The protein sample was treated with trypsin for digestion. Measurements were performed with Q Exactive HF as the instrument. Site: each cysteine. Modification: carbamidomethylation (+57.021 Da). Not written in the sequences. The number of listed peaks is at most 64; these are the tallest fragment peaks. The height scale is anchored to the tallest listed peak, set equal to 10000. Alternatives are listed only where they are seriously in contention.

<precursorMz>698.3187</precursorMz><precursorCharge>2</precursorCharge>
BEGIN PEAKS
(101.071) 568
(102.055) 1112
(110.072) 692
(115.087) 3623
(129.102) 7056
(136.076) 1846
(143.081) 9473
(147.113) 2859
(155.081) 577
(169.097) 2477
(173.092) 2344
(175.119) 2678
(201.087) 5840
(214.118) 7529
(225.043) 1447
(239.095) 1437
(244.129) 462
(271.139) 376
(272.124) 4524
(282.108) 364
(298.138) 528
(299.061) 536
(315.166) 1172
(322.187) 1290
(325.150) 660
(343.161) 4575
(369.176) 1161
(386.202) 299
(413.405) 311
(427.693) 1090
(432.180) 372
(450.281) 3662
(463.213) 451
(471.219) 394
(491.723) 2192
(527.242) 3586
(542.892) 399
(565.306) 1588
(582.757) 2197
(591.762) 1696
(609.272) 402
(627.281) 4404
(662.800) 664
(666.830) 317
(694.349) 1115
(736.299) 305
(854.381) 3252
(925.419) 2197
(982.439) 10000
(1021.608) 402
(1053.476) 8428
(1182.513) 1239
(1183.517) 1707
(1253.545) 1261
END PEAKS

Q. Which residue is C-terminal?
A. Arginine, i.e. R.

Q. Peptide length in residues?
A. Number of residues: 13.

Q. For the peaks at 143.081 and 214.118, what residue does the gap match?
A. The distance between the peaks is 71.037, which fits the residue mass of alanine (A), 71.037.

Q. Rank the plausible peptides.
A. AAAEAGACEDKFR
Reliability: 0.99

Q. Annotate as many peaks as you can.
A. immonium E = 102.055, a2 = 115.087, b2 = 143.081, AE-CO internal = 173.092, y1 = 175.119, AE internal = 201.087, b3 = 214.118, DK internal = 244.129, AAE internal = 272.124, a4 = 315.166, y2 = 322.187, b4-H2O = 325.150, b4 = 343.161, y6^2+ = 427.693, y3 = 450.281, y7^2+ = 463.213, b6 = 471.219, y8^2+ = 491.723, y9^2+ = 527.242, y4 = 565.306, y10-H2O^2+ = 582.757, y10^2+ = 591.762, y11^2+ = 627.281, y12^2+ = 662.800, y5 = 694.349, y6 = 854.381, y7 = 925.419, y8 = 982.439, y9 = 1053.476, y10 = 1182.513, y10 M+1 = 1183.517, y11 = 1253.545